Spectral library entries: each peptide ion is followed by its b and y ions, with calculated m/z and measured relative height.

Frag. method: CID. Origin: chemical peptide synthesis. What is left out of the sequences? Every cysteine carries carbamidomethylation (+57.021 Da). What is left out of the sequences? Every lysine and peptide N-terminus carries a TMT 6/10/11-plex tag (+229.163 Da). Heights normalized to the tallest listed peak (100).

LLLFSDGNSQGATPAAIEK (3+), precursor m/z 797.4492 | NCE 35
BEGIN PEAKS
Mz 309.705 Int 2 y3²⁺
Mz 343.254 Int 18 b1
Mz 376.276 Int 38 y1
Mz 429.268 Int 42 y6²⁺
Mz 456.338 Int 14 b2
Mz 479.792 Int 10 y7²⁺
Mz 505.318 Int 54 y2
Mz 515.311 Int 2 y8²⁺
Mz 543.821 Int 8 y9²⁺
Mz 569.422 Int 18 b3
Mz 607.851 Int 14 y10²⁺
Mz 618.402 Int 42 y3
Mz 651.367 Int 10 y11²⁺
Mz 689.440 Int 42 y4
Mz 708.388 Int 20 y12²⁺
Mz 716.491 Int 60 b4
Mz 736.899 Int 8 y13²⁺
Mz 760.477 Int 28 y5
Mz 803.523 Int 8 b5
Mz 837.928 Int 12 y15²⁺
Mz 857.529 Int 100 y6
Mz 911.463 Int 10 y16²⁺
Mz 918.550 Int 12 b6
Mz 958.577 Int 48 y7
Mz 968.005 Int 20 y17²⁺
Mz 975.571 Int 4 b7
Mz 1024.547 Int 6 y18²⁺
Mz 1029.614 Int 8 y8
Mz 1086.636 Int 20 y9
Mz 1089.614 Int 14 b8
Mz 1176.646 Int 10 b9
Mz 1214.694 Int 6 y10
Mz 1301.726 Int 8 y11
Mz 1304.705 Int 10 b10
Mz 1361.726 Int 6 b11
Mz 1432.763 Int 6 b12
Mz 1533.811 Int 30 b13
END PEAKS

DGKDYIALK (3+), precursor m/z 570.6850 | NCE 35
BEGIN PEAKS
Mz 345.197 Int 6 b1
Mz 376.276 Int 7 y1
Mz 380.242 Int 2 b3²⁺
Mz 402.219 Int 5 b2
Mz 437.755 Int 100 b4²⁺
Mz 489.360 Int 10 y2
Mz 519.287 Int 18 b5²⁺
Mz 560.397 Int 16 y3
Mz 575.829 Int 3 b6²⁺
Mz 611.348 Int 14 b7²⁺
Mz 654.918 Int 2 y7²⁺
Mz 667.890 Int 8 b8²⁺
Mz 673.481 Int 6 y4
Mz 683.429 Int 21 y8²⁺
Mz 836.544 Int 27 y5
Mz 874.503 Int 2 b4
END PEAKS

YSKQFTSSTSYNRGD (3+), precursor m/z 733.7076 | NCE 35
BEGIN PEAKS
Mz 231.109 Int 4 y4²⁺
Mz 312.640 Int 2 y5²⁺
Mz 347.167 Int 2 y3
Mz 393.234 Int 22 b1
Mz 419.265 Int 28 b3²⁺
Mz 461.210 Int 11 y4
Mz 480.266 Int 11 b2
Mz 483.295 Int 76 b4²⁺
Mz 544.236 Int 4 y10²⁺
Mz 556.829 Int 100 b5²⁺
Mz 607.353 Int 89 b6²⁺
Mz 617.770 Int 7 y11²⁺
Mz 624.274 Int 17 y5
Mz 650.869 Int 65 b7²⁺
Mz 681.800 Int 13 y12²⁺
Mz 694.385 Int 57 b8²⁺
Mz 711.306 Int 46 y6
Mz 744.909 Int 24 b9²⁺
Mz 788.425 Int 52 b10²⁺
Mz 812.353 Int 26 y7
Mz 837.523 Int 7 b3
Mz 860.429 Int 50 y13²⁺
Mz 869.956 Int 24 b11²⁺
Mz 899.385 Int 35 y8
Mz 903.945 Int 96 y14²⁺
Mz 926.978 Int 48 b12²⁺
Mz 965.582 Int 24 b4
Mz 986.417 Int 78 y9
Mz 1005.028 Int 13 b13²⁺
Mz 1087.465 Int 50 y10
Mz 1112.651 Int 4 b5
Mz 1213.698 Int 2 b6
Mz 1234.533 Int 24 y11
Mz 1362.592 Int 9 y12
END PEAKS

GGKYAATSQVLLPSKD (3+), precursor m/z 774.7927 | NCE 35
BEGIN PEAKS
Mz 338.197 Int 2 y4²⁺
Mz 394.739 Int 1 y5²⁺
Mz 468.289 Int 3 b5²⁺
Mz 491.303 Int 2 y2
Mz 503.808 Int 3 b6²⁺
Mz 554.332 Int 7 b7²⁺
Mz 578.335 Int 4 y3
Mz 597.848 Int 6 b8²⁺
Mz 608.361 Int 1 y9²⁺
Mz 658.885 Int 1 y10²⁺
Mz 661.877 Int 44 b9²⁺
Mz 675.387 Int 85 y4
Mz 701.471 Int 1 b3
Mz 711.411 Int 88 b10²⁺
Mz 788.472 Int 17 y5
Mz 824.495 Int 100 b12²⁺
Mz 864.534 Int 1 b4
Mz 901.556 Int 21 y6
Mz 935.571 Int 1 b5
Mz 1000.624 Int 6 y7
Mz 1006.609 Int 2 b6
Mz 1107.656 Int 1 b7
Mz 1128.683 Int 1 y8
Mz 1215.715 Int 1 y9
END PEAKS

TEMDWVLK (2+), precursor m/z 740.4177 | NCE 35
BEGIN PEAKS
Mz 331.218 Int 6 b1
Mz 376.276 Int 22 y1
Mz 460.260 Int 16 b2
Mz 489.360 Int 27 y2
Mz 588.428 Int 13 y3
Mz 591.301 Int 7 b3
Mz 706.328 Int 100 b4
Mz 774.508 Int 83 y4
Mz 889.534 Int 12 y5
Mz 892.407 Int 18 b5
Mz 991.476 Int 26 b6
Mz 1020.575 Int 17 y6
Mz 1104.560 Int 21 b7
Mz 1149.618 Int 10 y7
END PEAKS

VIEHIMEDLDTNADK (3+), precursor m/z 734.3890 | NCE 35
BEGIN PEAKS
Mz 329.239 Int 1 b1
Mz 354.716 Int 18 b4²⁺
Mz 376.276 Int 28 y1
Mz 411.258 Int 21 b5²⁺
Mz 442.323 Int 2 b2
Mz 476.778 Int 9 b6²⁺
Mz 491.303 Int 37 y2
Mz 541.299 Int 16 b7²⁺
Mz 560.788 Int 1 y8²⁺
Mz 562.340 Int 29 y3
Mz 571.365 Int 9 b3
Mz 598.813 Int 100 b8²⁺
Mz 625.309 Int 1 y9²⁺
Mz 655.355 Int 32 b9²⁺
Mz 676.383 Int 27 y4
Mz 690.829 Int 4 y10²⁺
Mz 708.424 Int 18 b4
Mz 712.868 Int 48 b10²⁺
Mz 747.371 Int 1 y11²⁺
Mz 763.392 Int 17 b11²⁺
Mz 777.430 Int 29 y5
Mz 820.414 Int 34 b12²⁺
Mz 821.508 Int 20 b5
Mz 855.932 Int 61 b13²⁺
Mz 892.457 Int 31 y6
Mz 913.446 Int 25 b14²⁺
Mz 952.549 Int 4 b6
Mz 1005.541 Int 9 y7
Mz 1081.591 Int 2 b7
Mz 1120.568 Int 6 y8
Mz 1196.618 Int 2 b8
Mz 1249.611 Int 3 y9
Mz 1309.702 Int 2 b9
Mz 1380.651 Int 3 y10
END PEAKS

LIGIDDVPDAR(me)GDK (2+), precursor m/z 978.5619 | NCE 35
BEGIN PEAKS
Mz 343.254 Int 14 b1
Mz 376.276 Int 25 y1
Mz 456.338 Int 11 b2
Mz 491.303 Int 1 y2
Mz 501.283 Int 1 y7²⁺
Mz 513.360 Int 9 b3
Mz 548.324 Int 6 y3
Mz 550.817 Int 6 y8²⁺
Mz 608.330 Int 4 y9²⁺
Mz 626.444 Int 9 b4
Mz 665.844 Int 1 y10²⁺
Mz 704.904 Int 1 b11²⁺
Mz 718.441 Int 1 y4
Mz 722.386 Int 1 y11²⁺
Mz 733.414 Int 4 b12²⁺
Mz 741.471 Int 41 b5
Mz 750.896 Int 2 y12²⁺
Mz 789.478 Int 100 y5
Mz 790.928 Int 92 b13²⁺
Mz 807.438 Int 9 y13²⁺
Mz 856.498 Int 85 b6
Mz 904.505 Int 33 y6
Mz 955.566 Int 41 b7
Mz 1001.558 Int 12 y7
Mz 1052.619 Int 1 b8
Mz 1100.626 Int 45 y8
Mz 1167.646 Int 41 b9
Mz 1215.653 Int 22 y9
Mz 1238.683 Int 1 b10
Mz 1330.680 Int 5 y10
Mz 1443.764 Int 1 y11
Mz 1500.786 Int 5 y12
Mz 1580.848 Int 7 b13
Mz 1613.870 Int 2 y13
END PEAKS